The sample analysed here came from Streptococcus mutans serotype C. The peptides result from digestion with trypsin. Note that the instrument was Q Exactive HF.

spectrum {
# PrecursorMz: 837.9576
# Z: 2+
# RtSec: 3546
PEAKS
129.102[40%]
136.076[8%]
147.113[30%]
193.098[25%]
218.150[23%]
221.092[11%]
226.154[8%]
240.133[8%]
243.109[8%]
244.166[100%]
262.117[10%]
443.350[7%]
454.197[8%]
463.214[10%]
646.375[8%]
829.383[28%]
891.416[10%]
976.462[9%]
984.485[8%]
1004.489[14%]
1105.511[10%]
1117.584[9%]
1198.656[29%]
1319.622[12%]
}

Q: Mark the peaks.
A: 147.11: y1 +K; 244.17: y2 +P; 1198.66: y11; 221.09: b2 +GY; 891.42: b8; 1004.49: b9 +L; 1117.58: b10 +I; 129.10: y1-H2O; 226.15: y2-H2O; 193.10: a2; 136.08: imm. Y

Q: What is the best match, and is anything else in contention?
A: GYQKGDEILINSIPK, 0.99

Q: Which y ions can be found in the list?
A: y1, y2 and y11.